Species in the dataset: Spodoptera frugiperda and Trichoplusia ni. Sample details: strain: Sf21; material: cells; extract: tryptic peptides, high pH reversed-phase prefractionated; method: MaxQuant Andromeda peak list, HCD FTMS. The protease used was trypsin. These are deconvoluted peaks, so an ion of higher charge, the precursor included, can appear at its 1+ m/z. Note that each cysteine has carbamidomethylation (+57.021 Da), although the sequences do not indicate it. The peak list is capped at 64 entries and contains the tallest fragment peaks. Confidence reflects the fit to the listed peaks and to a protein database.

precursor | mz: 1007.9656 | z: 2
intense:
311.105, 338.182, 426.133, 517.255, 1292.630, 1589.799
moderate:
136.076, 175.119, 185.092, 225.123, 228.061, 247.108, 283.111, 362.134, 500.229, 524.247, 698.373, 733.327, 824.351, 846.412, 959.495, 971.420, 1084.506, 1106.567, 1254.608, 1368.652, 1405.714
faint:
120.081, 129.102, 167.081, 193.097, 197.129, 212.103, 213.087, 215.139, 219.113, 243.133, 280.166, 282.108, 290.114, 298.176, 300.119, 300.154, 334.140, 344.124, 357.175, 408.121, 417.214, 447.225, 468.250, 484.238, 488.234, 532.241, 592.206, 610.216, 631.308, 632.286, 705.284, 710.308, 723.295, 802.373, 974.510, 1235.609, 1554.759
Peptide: M(ox)YDPSIGEFILTDPNMR, 99%
Elemental formula: C88H135N21O29S2; Calculated monoisotopic mass: 2013.9176 Da; Precursor error: -0.5 ppm; Cleavages seen: 12 of 16; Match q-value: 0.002; Neutral mass: 2013.917 Da; Order not fixed by the main ion series: M1-Y2, P4-S5, P14-M16
Ions assigned: 175.119 is y1, 517.255 is y4, 632.286 is y5, 733.327 is y6, 846.412 is y7, 959.495 is y8, 1106.567 is y9, 1235.609 is y10, 1292.630 is y11, 1405.714 is y12, 1589.799 is y14, 311.105 is b2, 426.133 is b3, 610.216 is b5, 723.295 is b6, 500.229 is y4-NH3, 247.108 is b2-CH4SO, 362.134 is b3-CH4SO, 408.121 is b3-H2O, 592.206 is b5-H2O, 705.284 is b6-H2O, 283.111 is a2, 167.081 is internal PS-H2O, 185.092 is internal PS, 197.129 is internal LT-H2O, 212.103 is internal PN, 213.087 is internal DP, 215.139 is internal LT, 280.166 is internal PSI-H2O, 282.108 is internal DPS-H2O, 298.176 is internal PSI, 300.119 is internal DPS, 300.154 is internal IGE, 334.140 is internal GEF, 447.225 is internal IGEF, 484.238 is internal PSIGE, 631.308 is internal PSIGEF, 120.081 is imm F, 136.076 is imm Y